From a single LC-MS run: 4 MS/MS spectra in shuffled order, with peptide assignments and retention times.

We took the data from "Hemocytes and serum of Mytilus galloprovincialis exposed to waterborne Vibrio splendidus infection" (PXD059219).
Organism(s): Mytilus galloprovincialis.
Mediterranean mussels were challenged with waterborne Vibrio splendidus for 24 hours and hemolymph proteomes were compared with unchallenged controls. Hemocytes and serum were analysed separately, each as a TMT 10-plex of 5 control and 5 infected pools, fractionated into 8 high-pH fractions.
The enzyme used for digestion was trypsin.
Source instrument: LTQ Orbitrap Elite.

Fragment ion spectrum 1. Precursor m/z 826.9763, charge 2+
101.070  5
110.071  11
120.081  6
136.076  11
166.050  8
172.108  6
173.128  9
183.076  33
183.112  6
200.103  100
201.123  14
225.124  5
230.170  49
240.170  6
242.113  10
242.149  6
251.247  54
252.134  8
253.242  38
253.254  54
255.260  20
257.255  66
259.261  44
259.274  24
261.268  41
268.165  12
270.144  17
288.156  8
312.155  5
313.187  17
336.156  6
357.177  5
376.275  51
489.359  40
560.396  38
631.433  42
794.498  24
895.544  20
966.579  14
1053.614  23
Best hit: AQLSSLSATYAALK[TMT6plex]
How sure: confident
Alternatives: nothing close
Peak assignments:
mz,ion
200.103,b2
376.275,y1
230.170,intact tag
631.433,y4
489.359,y2
560.396,y3
183.076,b2-17
794.498,y5
1053.614,y8
895.544,y6
270.144,LSS-18 internal
313.187,b3
201.123,LS internal
966.579,y7
136.076,Y immonium
173.128,LS-28 internal
288.156,LSS internal
172.108,a2
242.149,QL internal
336.156,ATY internal
183.112,LS-18 internal
101.070,Q immonium
RT: 124.1 min

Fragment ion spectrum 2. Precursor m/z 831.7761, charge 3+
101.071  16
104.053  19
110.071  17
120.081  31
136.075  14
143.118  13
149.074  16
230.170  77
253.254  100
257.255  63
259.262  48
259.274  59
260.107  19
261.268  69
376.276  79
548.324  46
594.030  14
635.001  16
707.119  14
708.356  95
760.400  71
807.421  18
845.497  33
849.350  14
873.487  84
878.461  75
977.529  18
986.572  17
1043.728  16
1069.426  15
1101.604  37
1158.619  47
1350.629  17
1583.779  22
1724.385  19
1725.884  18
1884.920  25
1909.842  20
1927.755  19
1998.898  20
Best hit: DK[TMT6plex]TEGLLDGVMQVAVC[Carbamidomethyl]GDK[TMT6plex]
How sure: confident
Alternatives: nothing close
Peak assignments:
mz,ion
708.356,y4
873.487,b6
376.276,y1
230.170,intact tag
878.461,y6
760.400,b5
1158.619,b9
548.324,y3
1101.604,b8
845.497,a6
260.107,MQ internal
104.053,M immonium
977.529,y7
807.421,y5
986.572,b7
101.071,Q immonium
RT: 162.0 min

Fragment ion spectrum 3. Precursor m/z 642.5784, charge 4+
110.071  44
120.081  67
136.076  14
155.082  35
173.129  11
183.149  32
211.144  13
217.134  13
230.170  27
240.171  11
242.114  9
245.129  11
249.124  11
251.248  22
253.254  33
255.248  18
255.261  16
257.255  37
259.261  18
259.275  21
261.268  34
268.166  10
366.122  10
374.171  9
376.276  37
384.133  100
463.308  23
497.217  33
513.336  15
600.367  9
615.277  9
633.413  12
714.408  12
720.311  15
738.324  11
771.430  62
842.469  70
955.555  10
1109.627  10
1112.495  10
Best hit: DMHIPGSPFEFTVGPIAGGGSHK[TMT6plex]
How sure: confident
Alternatives: nothing close
Peak assignments:
mz,ion
384.133,b3
842.469,y7
120.081,F immonium
771.430,y6
110.071,H immonium
376.276,y1
155.082,PG internal
497.217,b4
183.149,IP-28 internal
230.170,intact tag
720.311,b7-18
513.336,y2
217.134,PF-28 internal
211.144,IP internal
714.408,y5
249.124,FT internal
738.324,b7
245.129,PF internal
955.555,y8
1109.627,y10
268.166,IPG internal
366.122,b3-18
615.277,PGSPFE internal
374.171,PFE internal
600.367,y3
242.114,PGS internal
RT: 142.6 min

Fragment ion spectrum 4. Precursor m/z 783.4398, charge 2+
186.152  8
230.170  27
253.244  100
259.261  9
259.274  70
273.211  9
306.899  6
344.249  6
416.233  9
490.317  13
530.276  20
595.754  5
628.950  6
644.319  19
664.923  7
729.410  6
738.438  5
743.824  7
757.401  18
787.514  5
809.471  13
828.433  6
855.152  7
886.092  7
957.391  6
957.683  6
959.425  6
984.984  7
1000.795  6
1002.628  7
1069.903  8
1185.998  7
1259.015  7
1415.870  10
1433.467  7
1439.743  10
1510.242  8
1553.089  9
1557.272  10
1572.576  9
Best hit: [TMT6plex]-AN[Deamidated]NNIATFGGK[TMT6plex]
How sure: fairly confident
Alternatives: nothing close
Peak assignments:
mz,ion
230.170,intact tag
530.276,b3
644.319,b4
757.401,b5
490.317,y3
809.471,y6
273.211,a1
416.233,b2
729.410,a5
828.433,b6
738.438,y5
RT: 97.1 min